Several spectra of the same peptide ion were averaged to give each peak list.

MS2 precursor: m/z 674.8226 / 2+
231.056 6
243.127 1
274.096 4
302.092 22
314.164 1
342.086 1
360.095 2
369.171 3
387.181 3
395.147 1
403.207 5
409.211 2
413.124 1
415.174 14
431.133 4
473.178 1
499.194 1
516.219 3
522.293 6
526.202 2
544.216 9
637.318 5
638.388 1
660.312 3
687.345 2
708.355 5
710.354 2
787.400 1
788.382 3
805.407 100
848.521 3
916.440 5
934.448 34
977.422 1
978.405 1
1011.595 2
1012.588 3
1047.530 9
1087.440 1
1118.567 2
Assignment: DDALEPADLFSR
Confidence in the match: confident
Close rivals: none in contention
Molecular formula: C58H89N15O22; Share of listed intensity explained: 88%; Residues whose order the peaks leave open: F10-R12
Assignments: 231.06 b2, 243.13 int. LE, 274.10 a3, 302.09 b3, 314.16 int. ALE, 387.18 a4, 403.21 y7^2, 409.21 y3, 415.17 b4, 516.22 a5, 522.29 y4, 526.20 b5-H2O, 544.22 b5, 637.32 y5, 708.36 y6, 787.40 y7-H2O, 788.38 y7-NH3, 805.41 y7, 916.44 y8-H2O, 934.45 y8, 1047.53 y9, 1118.57 y10

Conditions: The biological material was derived from Zea mays. Fragmentation type: CID.